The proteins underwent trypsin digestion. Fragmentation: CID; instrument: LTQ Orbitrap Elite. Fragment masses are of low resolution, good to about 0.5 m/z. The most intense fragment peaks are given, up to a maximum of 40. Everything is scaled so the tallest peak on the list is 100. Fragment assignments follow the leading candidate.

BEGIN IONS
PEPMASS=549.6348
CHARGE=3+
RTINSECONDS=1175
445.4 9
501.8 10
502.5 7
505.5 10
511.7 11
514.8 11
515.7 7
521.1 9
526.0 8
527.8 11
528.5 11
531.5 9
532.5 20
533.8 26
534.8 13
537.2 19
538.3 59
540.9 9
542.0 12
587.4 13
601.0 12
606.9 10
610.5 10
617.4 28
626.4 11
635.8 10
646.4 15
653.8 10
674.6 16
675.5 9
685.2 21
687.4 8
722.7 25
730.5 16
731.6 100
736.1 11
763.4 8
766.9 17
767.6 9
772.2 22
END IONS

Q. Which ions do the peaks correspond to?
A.
502.5: y4
617.4: y5 +D
730.5: y6 +L
601.0: y10(2+)
674.6: y11(2+) +F
731.6: y12(2+) +N

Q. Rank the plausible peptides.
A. NANFDKNLLDNIKK
Est. probability: 0.99
Runners-up: none

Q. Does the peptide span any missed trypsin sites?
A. Cleavage was missed after K6 and K13, for a total of 2.

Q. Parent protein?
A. Acyl carrier protein phosphodiesterase (acpD, Q4A9N4, Mesomycoplasma hyopneumoniae), residues 176 to 189.

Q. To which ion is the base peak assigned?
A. The peak at m/z 731.6 belongs to y12(2+), i.e. the last 12 residues (NFDKNLLDNIKK), charge 2+.